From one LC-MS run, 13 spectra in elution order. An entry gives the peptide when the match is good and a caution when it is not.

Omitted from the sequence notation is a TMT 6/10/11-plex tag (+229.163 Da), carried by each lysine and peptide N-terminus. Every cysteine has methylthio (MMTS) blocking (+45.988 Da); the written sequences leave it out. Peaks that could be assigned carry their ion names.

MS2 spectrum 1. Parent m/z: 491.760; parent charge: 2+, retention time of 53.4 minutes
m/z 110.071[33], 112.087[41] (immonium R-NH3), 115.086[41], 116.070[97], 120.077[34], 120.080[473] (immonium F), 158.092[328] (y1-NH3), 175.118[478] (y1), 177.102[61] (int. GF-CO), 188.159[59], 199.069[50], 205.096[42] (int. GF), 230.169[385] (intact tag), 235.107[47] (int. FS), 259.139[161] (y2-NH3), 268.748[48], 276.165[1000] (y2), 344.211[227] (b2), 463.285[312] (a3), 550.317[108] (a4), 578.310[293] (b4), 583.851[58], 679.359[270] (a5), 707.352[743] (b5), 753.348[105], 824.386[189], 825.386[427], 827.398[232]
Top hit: GGFSETR
Assignment confidence: 65%

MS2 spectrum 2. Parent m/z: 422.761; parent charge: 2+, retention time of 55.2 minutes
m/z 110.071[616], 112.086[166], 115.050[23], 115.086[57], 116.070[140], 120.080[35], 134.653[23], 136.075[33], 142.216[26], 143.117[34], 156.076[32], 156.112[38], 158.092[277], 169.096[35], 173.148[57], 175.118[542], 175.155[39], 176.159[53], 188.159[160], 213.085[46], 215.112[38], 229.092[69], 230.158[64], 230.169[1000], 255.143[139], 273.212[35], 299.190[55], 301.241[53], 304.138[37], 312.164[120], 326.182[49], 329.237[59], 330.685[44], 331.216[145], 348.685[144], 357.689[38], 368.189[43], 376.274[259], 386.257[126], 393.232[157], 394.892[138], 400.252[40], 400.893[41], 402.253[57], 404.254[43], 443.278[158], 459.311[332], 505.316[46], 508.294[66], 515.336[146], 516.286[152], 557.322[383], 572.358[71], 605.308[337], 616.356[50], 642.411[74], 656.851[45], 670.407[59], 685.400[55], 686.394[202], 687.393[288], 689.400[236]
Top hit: unknown

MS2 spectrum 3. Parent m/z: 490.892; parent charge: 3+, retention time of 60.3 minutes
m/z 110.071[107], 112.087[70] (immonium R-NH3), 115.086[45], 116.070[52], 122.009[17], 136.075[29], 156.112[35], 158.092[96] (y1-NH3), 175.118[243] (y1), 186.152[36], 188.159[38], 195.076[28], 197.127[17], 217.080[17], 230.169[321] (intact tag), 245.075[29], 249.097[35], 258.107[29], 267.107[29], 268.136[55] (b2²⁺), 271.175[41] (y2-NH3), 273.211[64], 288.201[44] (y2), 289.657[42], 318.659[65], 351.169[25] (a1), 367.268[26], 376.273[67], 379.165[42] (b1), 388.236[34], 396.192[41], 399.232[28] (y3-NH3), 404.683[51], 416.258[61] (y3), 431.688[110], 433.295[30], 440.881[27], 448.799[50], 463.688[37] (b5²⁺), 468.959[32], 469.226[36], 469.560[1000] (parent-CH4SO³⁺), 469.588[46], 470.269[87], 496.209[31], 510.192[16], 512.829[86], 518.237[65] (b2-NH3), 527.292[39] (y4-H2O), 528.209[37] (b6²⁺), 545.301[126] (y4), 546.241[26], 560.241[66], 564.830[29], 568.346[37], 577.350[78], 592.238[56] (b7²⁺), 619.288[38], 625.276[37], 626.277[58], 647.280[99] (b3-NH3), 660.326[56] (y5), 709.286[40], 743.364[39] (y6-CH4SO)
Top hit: CREM[Oxidation]DEQIR
Assignment confidence: 99%
Theoretical neutral mass: 1469.6628 Da

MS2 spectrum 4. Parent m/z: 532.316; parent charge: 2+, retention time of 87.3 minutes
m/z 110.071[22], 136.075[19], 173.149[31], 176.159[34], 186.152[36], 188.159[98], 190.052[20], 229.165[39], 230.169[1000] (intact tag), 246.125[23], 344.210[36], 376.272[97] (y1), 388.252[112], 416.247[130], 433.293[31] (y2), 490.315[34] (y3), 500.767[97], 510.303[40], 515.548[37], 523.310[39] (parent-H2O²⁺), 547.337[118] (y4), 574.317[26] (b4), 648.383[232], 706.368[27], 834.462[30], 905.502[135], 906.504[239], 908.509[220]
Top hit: MVGGGGK
Assignment confidence: 70%
Other possibilities: ASAGGGGK selected as M+1 [10%]

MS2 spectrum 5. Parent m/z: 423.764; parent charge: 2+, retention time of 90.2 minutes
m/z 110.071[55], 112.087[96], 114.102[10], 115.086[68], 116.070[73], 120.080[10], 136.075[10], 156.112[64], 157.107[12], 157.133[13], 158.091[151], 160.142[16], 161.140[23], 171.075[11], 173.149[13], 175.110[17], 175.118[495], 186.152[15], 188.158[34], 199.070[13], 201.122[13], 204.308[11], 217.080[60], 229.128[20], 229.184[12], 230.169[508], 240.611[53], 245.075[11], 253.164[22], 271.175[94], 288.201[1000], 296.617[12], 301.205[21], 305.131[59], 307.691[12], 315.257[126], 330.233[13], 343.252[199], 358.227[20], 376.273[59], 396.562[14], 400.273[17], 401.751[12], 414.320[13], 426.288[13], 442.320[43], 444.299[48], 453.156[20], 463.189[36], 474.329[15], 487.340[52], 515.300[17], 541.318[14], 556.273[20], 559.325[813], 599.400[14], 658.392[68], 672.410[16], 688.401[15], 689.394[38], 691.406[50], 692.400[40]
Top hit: unidentified

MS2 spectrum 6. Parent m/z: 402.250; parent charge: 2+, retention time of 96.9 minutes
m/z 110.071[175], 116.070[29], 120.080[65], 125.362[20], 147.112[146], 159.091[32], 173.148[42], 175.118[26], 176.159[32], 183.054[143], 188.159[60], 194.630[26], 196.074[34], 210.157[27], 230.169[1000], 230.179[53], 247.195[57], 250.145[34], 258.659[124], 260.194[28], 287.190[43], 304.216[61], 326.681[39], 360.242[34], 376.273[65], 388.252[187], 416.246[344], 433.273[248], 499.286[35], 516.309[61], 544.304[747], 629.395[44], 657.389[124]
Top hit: no peptide assigned

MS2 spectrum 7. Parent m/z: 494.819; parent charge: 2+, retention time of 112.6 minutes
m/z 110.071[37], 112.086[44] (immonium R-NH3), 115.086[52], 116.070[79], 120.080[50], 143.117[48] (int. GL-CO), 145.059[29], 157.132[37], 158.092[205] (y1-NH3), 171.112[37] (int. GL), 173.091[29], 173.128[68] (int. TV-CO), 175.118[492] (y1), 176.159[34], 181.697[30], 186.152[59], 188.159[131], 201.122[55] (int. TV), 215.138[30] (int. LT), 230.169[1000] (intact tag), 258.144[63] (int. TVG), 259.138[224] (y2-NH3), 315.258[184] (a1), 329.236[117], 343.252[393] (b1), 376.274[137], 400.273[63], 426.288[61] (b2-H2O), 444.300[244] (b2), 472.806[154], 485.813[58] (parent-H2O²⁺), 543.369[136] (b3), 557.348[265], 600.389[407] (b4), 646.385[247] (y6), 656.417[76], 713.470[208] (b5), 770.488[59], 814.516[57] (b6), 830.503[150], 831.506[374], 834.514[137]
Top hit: LTVGLTR
Assignment confidence: 75%

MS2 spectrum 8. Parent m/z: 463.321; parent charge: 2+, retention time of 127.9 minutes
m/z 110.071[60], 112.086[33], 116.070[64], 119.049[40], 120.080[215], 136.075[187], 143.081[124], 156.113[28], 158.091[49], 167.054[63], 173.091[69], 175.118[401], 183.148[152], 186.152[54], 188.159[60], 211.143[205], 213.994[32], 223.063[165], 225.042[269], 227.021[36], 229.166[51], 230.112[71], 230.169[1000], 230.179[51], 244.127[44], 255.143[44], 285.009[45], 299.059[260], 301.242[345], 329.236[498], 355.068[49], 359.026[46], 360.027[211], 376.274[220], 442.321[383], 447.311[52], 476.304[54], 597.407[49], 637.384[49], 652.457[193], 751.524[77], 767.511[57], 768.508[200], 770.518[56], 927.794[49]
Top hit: none found

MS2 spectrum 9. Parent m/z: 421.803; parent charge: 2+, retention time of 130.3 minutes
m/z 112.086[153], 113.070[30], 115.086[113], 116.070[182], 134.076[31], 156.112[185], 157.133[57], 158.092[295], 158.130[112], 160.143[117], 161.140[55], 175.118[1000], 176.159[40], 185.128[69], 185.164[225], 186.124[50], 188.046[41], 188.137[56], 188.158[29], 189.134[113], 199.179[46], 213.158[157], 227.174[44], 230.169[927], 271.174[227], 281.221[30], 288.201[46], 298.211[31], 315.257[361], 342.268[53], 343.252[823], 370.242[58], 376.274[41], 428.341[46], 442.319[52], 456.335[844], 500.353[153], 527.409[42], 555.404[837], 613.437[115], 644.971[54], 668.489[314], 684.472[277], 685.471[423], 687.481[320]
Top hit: no reliable match

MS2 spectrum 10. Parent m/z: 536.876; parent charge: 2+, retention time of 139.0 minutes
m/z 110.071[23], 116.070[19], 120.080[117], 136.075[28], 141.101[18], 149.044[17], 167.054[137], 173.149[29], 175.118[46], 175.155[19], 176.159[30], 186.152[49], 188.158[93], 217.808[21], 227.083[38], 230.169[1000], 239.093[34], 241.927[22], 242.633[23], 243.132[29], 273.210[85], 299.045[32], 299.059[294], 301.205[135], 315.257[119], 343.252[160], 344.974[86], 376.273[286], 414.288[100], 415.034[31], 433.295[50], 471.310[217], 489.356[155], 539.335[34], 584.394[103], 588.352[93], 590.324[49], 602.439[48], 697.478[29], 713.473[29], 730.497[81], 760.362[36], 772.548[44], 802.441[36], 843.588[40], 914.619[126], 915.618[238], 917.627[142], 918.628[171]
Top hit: none found

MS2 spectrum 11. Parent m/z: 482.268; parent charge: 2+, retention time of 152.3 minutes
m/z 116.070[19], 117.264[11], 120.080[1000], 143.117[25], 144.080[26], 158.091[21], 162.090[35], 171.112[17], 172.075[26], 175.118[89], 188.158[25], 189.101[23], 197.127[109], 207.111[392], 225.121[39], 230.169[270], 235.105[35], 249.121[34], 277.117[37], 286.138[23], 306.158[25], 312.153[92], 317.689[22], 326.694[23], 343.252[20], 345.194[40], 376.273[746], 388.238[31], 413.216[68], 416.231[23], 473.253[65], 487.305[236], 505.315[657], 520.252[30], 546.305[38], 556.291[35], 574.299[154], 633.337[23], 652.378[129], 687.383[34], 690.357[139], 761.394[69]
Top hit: unassigned

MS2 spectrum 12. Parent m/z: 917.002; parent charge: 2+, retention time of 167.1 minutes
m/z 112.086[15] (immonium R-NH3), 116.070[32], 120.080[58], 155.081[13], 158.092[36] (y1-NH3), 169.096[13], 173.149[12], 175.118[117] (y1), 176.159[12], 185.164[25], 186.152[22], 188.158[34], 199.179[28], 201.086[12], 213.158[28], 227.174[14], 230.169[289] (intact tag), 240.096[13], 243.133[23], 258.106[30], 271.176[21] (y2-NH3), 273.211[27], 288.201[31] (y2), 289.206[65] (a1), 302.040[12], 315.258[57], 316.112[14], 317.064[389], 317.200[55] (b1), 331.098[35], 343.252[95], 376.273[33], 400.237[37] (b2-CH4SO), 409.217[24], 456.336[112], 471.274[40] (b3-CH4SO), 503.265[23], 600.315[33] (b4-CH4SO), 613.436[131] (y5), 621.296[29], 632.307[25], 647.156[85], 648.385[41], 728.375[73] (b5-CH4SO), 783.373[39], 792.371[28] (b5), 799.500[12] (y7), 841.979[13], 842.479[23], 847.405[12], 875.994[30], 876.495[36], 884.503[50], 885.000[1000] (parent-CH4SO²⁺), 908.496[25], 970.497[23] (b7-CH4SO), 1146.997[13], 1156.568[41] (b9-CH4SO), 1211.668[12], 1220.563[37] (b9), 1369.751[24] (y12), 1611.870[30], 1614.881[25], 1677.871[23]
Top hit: SM[Oxidation]AEQIEADVILLR
Assignment confidence: 99%
Theoretical neutral mass: 1831.9916 Da

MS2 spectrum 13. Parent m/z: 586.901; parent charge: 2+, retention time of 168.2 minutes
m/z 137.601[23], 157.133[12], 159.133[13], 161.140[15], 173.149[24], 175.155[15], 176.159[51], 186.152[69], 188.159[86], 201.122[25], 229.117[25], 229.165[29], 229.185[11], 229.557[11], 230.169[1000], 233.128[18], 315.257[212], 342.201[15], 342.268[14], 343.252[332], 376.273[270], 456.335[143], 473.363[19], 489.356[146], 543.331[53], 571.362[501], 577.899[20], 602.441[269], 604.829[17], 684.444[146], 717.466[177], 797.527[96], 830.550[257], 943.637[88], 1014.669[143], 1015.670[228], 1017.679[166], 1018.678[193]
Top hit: unknown

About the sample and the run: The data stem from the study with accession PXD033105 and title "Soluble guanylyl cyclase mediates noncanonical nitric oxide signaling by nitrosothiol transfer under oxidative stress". Species in the dataset: Mus musculus and Rattus norvegicus. Proteins were subjected to digestion with trypsin. Run on Q Exactive HF.